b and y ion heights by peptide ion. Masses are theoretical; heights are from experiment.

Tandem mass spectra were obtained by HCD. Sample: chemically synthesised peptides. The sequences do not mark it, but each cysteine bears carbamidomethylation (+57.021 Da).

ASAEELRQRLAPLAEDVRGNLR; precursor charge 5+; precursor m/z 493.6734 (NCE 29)
159.0764 8 b2
175.1190 11 y1
288.2030 1 y2
357.7221 100 y6²⁺
402.2459 1 y3
409.2264 1 b11³⁺
413.8983 1 y11³⁺
415.2356 3 y7²⁺
443.2249 1 b8²⁺
459.2674 1 y4
475.2720 25 y13³⁺
479.2720 1 b13³⁺
479.7569 3 y8²⁺
515.2755 6 y9²⁺
527.3057 2 y14³⁺
569.9919 1 y15³⁺
571.8174 1 y10²⁺
577.8174 42 b10²⁺
584.3076 1 b16³⁺
613.3360 5 b11²⁺
620.3439 2 y11²⁺
655.8624 1 y12²⁺
712.4044 1 y13²⁺
718.4044 3 b13²⁺
753.9230 1 b14²⁺
798.4384 1 y21³⁺

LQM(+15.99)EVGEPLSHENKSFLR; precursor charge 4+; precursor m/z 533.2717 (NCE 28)
175.1190 2 y1
242.1499 12 b2
288.2030 2 y2
373.1965 1 y9³⁺
382.7243 2 y6²⁺
389.1853 3 b3
435.2714 2 y3
443.2421 65 y11³⁺
447.2456 1 y7²⁺
505.2634 6 y13³⁺
515.7751 6 y8²⁺
518.2279 12 b4
522.3035 6 y4
538.2863 2 y14³⁺
559.2911 22 y9²⁺
581.3004 1 y15³⁺
615.8331 13 y10²⁺
617.2963 8 b5
619.2977 1 b11²⁺
630.3123 9 y16³⁺
664.3595 100 y11²⁺
672.9984 2 y17³⁺
674.3178 12 b6
728.8808 2 y12²⁺
757.3915 20 y13²⁺
764.4413 1 y6
803.3604 5 b7
806.9257 5 y14²⁺
893.4839 2 y7
1117.5748 1 y9

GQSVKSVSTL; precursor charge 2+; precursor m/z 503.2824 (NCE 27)
132.1019 51 y1
186.0873 61 b2
233.1496 48 y2
273.1194 10 b3
320.1816 8 y3
372.1878 6 b4
437.7351 4 b9²⁺
474.7717 8 y9²⁺
500.2827 4 b5
506.2820 5 y5
634.3770 22 y6
686.3832 22 b7
733.4454 20 y7
773.4152 39 b8
820.4775 100 y8

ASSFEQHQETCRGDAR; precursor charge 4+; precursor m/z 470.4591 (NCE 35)
159.0764 19 b2
175.1190 18 y1
246.1561 100 y2
410.5195 16 y10³⁺
418.1956 18 y7²⁺
418.2045 18 y4
482.7169 17 y8²⁺
496.2199 15 y12³⁺
545.2427 38 y13³⁺
546.7462 38 y9²⁺
574.2534 38 y14³⁺
603.2640 14 y15³⁺
615.2756 42 y10²⁺
679.3049 46 y11²⁺
743.8262 37 y12²⁺
817.3604 17 y13²⁺

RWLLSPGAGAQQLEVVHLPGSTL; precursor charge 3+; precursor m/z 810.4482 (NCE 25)
132.1019 12 y1
233.1496 42 y2
405.7347 3 b7²⁺
456.2718 9 b3
469.7640 23 b9²⁺
474.2558 100 y5
505.2825 27 b10²⁺
569.3558 46 b4
587.3399 22 y6
633.3411 73 b12²⁺
646.8641 3 y12²⁺
656.3879 91 b5
689.8831 49 b13²⁺
710.8934 4 y13²⁺
724.3988 35 y7
746.4119 5 y14²⁺
754.4044 34 b14²⁺
803.9387 19 b15²⁺
810.4621 49 b7
823.4672 33 y8
853.4728 15 b16²⁺
881.4992 37 b8
887.4783 19 y18²⁺
922.0023 59 b17²⁺
930.9943 7 y19²⁺
938.5207 36 b9
978.5443 78 b18²⁺
1009.5578 59 b10
1027.0707 3 b19²⁺
1051.5782 74 y10
1055.5814 19 b20²⁺
1099.0974 16 b21²⁺
1137.6163 37 b11
1149.6213 5 b22²⁺
1164.6624 43 y11
1265.6749 18 b12
1292.7208 20 y12
1378.7590 5 b13
1420.7794 5 y13
1606.8700 3 b15
1705.9385 8 b16

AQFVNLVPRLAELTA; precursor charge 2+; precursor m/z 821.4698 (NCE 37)
191.1026 14 y2
200.1030 100 b2
347.1714 40 b3
446.2398 2 b4
560.2827 1 b5
673.3668 6 b6
773.4516 3 y7
870.5043 74 y8
969.5728 34 y9
1082.6569 19 y10
1196.6997 48 y11
1209.7102 1 b11
1295.7682 23 y12
1338.7528 10 b12
1442.8365 15 y13